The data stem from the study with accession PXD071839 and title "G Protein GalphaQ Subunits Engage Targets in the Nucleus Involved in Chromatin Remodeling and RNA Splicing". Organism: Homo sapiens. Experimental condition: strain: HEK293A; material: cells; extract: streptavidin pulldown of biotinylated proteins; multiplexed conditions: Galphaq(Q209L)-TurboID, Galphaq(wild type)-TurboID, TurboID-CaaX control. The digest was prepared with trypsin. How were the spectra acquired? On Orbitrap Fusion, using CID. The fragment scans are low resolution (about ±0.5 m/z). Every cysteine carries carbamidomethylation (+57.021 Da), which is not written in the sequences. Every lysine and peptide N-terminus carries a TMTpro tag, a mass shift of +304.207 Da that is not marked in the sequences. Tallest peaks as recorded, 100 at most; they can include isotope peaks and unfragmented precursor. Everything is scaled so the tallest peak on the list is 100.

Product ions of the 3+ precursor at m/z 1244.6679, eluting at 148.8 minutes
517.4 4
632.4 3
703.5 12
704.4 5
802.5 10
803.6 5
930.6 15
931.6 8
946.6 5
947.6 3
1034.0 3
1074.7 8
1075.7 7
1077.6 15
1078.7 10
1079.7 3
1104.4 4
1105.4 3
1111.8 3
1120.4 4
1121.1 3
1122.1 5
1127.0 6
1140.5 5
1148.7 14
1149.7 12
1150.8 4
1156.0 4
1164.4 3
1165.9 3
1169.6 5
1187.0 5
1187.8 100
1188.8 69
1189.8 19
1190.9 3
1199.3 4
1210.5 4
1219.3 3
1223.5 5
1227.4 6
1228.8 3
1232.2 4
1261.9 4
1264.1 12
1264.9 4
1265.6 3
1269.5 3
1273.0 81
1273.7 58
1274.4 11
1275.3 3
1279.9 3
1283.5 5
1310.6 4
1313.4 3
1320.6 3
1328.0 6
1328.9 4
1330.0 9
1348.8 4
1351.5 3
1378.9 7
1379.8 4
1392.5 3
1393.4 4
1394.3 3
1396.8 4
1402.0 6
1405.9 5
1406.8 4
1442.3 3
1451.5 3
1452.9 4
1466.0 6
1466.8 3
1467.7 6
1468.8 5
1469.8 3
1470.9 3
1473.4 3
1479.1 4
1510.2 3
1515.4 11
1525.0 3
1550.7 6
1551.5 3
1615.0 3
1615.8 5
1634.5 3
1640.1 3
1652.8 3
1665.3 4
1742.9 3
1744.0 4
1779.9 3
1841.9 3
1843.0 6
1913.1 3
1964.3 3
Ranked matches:
1) LAEGTGLQIPPAAQQALQ(deam)M(ox)SGSLAFGAVADLQTR - tentative
2) LAEGTGLQIPPAAQ(deam)QALQM(ox)SGSLAFGAVADLQTR - speculative
3) LAEGTGLQIPPAAQQ(deam)ALQM(ox)SGSLAFGAVADLQTR - speculative
4) LAEGTGLQ(deam)IPPAAQQALQM(ox)SGSLAFGAVADLQTR - speculative
Source protein: Isoform 2 of RNA-binding protein 39 (RBM39, Q14498-2)
Peak annotations, taking the likeliest candidate: 1187.8 b9; 1273.0 y25++; 1188.8 b9 isotope; 930.6 y9; 1077.6 y10; 1148.7 y11; 1264.1 y25-H2O++; 703.5 y6; 1149.7 y11 isotope; 1515.4 b28++; 802.5 y7; 1078.7 y10 isotope; 1330.0 y26++; 1074.7 b8; 931.6 y9 isotope; 1405.9 y14; 704.4 y6 isotope; 803.6 y7 isotope; 946.6 b7; 1406.8 y14 isotope; 517.4 y4; 1348.8 y13; 1452.9 b12; 632.4 y5; 1964.3 b17; 947.6 b7 isotope